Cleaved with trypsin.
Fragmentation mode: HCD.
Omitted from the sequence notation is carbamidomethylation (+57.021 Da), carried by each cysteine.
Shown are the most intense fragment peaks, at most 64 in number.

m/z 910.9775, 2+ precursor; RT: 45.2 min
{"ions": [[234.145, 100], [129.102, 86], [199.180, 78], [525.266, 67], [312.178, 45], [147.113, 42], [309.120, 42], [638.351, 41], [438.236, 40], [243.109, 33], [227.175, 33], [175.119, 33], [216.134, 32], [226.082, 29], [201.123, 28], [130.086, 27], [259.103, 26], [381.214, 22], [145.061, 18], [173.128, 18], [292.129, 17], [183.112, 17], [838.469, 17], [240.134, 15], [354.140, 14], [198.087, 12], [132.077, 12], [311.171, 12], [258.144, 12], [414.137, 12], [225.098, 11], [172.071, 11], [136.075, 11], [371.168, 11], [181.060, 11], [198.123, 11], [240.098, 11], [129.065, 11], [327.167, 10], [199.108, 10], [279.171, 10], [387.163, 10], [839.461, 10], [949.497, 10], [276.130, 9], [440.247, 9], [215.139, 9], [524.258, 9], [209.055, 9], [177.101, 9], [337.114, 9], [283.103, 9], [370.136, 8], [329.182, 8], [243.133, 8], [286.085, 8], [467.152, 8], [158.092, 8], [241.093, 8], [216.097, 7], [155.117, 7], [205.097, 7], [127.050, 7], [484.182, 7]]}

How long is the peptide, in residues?
Number of residues: 17.

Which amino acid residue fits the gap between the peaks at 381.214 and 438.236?
The gap comes to 57.022. The residue that fits is glycine (G), residue mass 57.021.

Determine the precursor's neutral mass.
Computed: 1819.940 Da. Method: (m/z − 1.00728) × 2.

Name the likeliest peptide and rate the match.
LLSGNQNQQSILSGFSK - firm, 99%

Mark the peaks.
234.145: y2; 129.102: y1-H2O; 199.180: a2; 525.266: y5; 147.113: y1; 638.351: y6; 438.236: y4; 227.175: b2; 216.134: y2-H2O; 130.086: y1-NH3; 259.103: internal-SGN; 381.214: y3; 292.129: internal-SGF; 838.469: y8; 240.134: internal-LSG-H2O; 311.171: internal-QSI-H2O; 258.144: internal-LSG; 371.168: internal-QNQ; 387.163: internal-SGNQ; 949.497: y9-NH3; 329.182: internal-QSI; 241.093: internal-SGN-H2O

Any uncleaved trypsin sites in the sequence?
Zero missed sites.

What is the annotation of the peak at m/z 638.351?
m/z 638.351 is labelled y6, which refers to the last 6 residues (LSGFSK), charge 1+.

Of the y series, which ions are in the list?
y1, y2, y3, y4, y5, y6 and y8.